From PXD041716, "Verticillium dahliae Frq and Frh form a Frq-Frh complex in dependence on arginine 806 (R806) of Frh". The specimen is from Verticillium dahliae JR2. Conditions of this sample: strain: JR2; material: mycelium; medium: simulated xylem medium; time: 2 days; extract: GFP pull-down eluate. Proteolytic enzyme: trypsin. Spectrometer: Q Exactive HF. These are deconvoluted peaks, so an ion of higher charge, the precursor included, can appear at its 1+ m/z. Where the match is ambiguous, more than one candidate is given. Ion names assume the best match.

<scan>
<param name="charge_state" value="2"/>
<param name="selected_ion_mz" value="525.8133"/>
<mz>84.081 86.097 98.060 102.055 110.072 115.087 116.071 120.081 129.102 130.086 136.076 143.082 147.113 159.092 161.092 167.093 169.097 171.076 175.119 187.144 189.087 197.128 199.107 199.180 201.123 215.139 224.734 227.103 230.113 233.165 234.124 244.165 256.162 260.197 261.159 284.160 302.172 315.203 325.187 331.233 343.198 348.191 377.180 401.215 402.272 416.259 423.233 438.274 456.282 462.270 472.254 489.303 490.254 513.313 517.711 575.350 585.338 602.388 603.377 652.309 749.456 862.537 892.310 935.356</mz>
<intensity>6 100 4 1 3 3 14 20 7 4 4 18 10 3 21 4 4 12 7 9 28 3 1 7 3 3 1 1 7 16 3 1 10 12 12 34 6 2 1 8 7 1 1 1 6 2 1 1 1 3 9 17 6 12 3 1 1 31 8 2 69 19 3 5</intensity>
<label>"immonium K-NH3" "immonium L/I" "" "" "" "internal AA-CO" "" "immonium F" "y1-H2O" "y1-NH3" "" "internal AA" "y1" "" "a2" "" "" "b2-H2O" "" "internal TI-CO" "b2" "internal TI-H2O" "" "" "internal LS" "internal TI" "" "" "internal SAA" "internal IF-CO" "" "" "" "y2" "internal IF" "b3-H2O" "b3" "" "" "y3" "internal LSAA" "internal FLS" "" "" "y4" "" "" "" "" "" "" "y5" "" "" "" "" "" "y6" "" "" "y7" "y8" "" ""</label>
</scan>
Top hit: STIFLSAALK (0.99)
Molecular formula: C49H83N11O14
Precursor mass error: -0.0 ppm
Order taken from the database: S1-T2